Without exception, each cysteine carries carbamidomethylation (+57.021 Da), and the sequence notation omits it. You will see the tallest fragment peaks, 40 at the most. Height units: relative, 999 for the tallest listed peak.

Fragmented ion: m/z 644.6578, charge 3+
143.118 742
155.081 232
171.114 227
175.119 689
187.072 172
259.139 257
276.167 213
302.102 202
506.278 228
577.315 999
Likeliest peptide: AVTGLAAGAGADADDVAMVTR
Chance of being right: 90%
Elemental formula: C79H134N24O30S; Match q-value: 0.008; Precursor neutral mass: 1930.952 Da
Matched peaks:
m/z 143.118: a2+
m/z 171.114: b2+
m/z 175.119: y1+
m/z 187.072: internal AD
m/z 259.139: y2-NH3+
m/z 276.167: y2+
m/z 506.278: y4+
m/z 577.315: y5+

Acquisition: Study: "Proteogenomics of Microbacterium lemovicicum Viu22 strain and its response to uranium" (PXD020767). The sample was sourced from Microbacterium sp. LEw-1055. Sample details: strain: Viu22. Proteolysis was carried out with trypsin. For these measurements the instrument was Q Exactive HF.